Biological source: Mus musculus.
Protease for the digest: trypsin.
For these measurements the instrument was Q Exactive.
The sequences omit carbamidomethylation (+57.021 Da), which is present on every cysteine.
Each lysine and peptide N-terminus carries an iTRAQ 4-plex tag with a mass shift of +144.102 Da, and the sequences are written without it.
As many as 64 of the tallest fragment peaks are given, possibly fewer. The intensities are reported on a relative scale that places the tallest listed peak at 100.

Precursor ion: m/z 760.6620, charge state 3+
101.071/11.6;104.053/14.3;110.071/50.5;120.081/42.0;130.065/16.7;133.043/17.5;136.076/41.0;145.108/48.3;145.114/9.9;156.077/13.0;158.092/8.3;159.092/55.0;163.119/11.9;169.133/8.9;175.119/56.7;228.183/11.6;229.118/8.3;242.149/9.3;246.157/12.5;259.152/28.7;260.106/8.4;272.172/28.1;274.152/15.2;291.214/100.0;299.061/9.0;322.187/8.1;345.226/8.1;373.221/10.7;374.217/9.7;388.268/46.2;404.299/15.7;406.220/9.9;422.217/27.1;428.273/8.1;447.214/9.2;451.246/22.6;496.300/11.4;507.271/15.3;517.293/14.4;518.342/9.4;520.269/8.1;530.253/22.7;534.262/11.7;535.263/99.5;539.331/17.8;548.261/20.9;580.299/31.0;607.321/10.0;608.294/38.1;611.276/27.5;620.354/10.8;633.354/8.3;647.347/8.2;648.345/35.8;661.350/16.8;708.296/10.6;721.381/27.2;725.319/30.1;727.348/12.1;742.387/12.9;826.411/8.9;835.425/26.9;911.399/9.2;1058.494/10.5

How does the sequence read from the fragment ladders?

The neutral mass calculated from the precursor m/z 760.6620 and charge 3+ is 2278.964 Da.

The y-ion series, read from the C-terminus, with a start of 19.018 (water plus a proton):
y1 291.214: +272.196 = K(+144.10)
y2 451.246: +160.032 = C(+57.02)
y3 611.276: +160.030 = C(+57.02)
y4 725.319: +114.043 = N
y5 911.399: +186.080 = W
From the last y ion to the intact peptide (MH+): 1368.57 = residues left unassigned

b series from the N-terminal end, starting value H+ (1.007):
b1 259.152: +258.145 = N with the terminal +144.10
b2 422.217: +163.065 = Y
b3 608.294: +186.077 = W
b4 721.381: +113.087 = L/I
b5 835.425: +114.044 = N

Across the two ladders, b 835.425 to the complement of y 911.399: 534.15 = residues left unassigned

What the steps support is NYWLN{534.15}WNCCK; they leave the rest open. L stands for leucine or isoleucine, which have the same mass.

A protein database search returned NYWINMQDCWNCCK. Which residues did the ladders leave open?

534.15 = MQDC[Carbamidomethyl] (calculated 534.157)
Its calculated mass is 2278.962 Da, and the precursor gives 2278.964.

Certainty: near certain, 99%
Assigned peaks: 291.214 y1 | 159.092 W immonium | 145.108 intact tag | 136.076 Y immonium | 608.294 b3 | 580.299 a3 | 725.319 y4 | 259.152 b1 | 611.276 y3 | 721.381 b4 | 422.217 b2 | 835.425 b5 | 451.246 y2 | 133.043 C(cam) immonium | 104.053 M immonium | 101.071 Q immonium | 708.296 y4-NH3 | 911.399 y5